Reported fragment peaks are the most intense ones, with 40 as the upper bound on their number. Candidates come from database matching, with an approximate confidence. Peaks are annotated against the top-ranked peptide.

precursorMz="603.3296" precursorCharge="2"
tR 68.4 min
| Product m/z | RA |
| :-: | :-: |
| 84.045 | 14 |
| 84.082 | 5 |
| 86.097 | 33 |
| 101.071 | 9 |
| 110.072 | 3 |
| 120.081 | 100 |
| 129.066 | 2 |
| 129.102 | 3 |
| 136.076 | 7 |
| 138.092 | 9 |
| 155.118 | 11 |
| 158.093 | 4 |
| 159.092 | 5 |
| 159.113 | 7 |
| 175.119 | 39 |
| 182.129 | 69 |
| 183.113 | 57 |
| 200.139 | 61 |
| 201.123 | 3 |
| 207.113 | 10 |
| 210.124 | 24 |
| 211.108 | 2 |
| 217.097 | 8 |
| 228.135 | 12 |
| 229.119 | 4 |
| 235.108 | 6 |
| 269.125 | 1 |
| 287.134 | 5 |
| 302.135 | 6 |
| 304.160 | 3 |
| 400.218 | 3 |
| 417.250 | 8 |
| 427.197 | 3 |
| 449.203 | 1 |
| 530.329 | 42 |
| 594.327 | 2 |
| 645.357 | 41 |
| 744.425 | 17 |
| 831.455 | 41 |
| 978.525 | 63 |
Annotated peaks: 175.119 y1 +R, 304.160 y2 +E, 417.250 y3 +L, 530.329 y4 +L, 645.357 y5 +D, 744.425 y6 +V, 831.455 y7 +S, 978.525 y8 +F, 228.135 b2 +QV, 158.093 y1-NH3, 287.134 y2-NH3, 400.218 y3-NH3, 210.124 b2-H2O, 211.108 b2-NH3, 101.071 a1, 200.139 a2, 594.327 p-H2O++, 201.123 internal-DL-CO, 207.113 internal-FS-CO, 217.097 internal-FS-H2O, 229.119 internal-DL, 235.108 internal-FS, 302.135 internal-SVD, 449.203 internal-FSVD, 84.045 imm. E-H2O, 86.097 imm. L/I, 120.081 imm. F
Rank 1: QVFSVDLLER [firm, 99%]
Mods: none
Error: -0.4 ppm
Bond coverage: 8 of 9
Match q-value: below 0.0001
Measured neutral mass: 1204.645 Da
Residues whose order the peaks leave open: Q1-V2

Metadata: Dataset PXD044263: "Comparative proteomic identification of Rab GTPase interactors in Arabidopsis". Sample from Arabidopsis thaliana. Sample conditions: strain: Col-0; material: roots; treatment: naphthyl acetic acid; dose: 5 µM; time: 3 days after treatment (17 days growth); medium: 0.3x Murashige and Skoog, 1% sucrose, liquid; extract: anti-GFP co-immunoprecipitation of crosslinked microsomes. Protease used: trypsin. Analysis was carried out on Q Exactive.